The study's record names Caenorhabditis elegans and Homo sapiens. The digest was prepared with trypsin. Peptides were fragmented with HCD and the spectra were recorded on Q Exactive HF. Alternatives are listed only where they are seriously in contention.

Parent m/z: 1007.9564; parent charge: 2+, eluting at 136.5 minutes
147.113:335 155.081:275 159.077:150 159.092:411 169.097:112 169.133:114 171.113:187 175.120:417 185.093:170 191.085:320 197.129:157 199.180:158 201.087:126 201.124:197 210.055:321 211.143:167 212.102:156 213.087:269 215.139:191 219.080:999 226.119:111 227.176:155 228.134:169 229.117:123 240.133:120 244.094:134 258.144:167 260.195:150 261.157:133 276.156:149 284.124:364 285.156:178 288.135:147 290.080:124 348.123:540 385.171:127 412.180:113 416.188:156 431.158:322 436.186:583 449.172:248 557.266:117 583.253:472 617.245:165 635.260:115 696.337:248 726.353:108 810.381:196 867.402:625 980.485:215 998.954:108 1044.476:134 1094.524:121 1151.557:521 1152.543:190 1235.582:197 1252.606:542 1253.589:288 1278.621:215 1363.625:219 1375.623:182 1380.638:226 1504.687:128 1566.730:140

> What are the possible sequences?
M[Oxidation]AETWQTGNIGNLFC[Carbamidomethyl]EK
Match probability: 0.99

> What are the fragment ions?
- 147.113: y1
- 276.156: y2
- 436.186: y3
- 583.253: y4
- 696.337: y5
- 810.381: y6
- 867.402: y7
- 980.485: y8
- 1094.524: y9
- 1151.557: y10
- 1252.606: y11
- 1380.638: y12
- 1566.730: y13
- 219.080: b2
- 348.123: b3
- 449.172: b4
- 635.260: b5
- 258.144: y2-H2O
- 1235.582: y11-NH3
- 1363.625: y12-NH3
- 155.081: b2-CH4SO
- 284.124: b3-CH4SO
- 385.171: b4-CH4SO
- 431.158: b4-H2O
- 617.245: b5-H2O
- 191.085: a2
- 998.954: precursor-H2O^2
- 159.077: internal TG
- 171.113: internal IG
- 201.087: internal AE
- 228.134: internal NI
- 285.156: internal GNI
- 288.135: internal TW
- 290.080: internal C[Carbamidomethyl]E
- 159.092: immonium W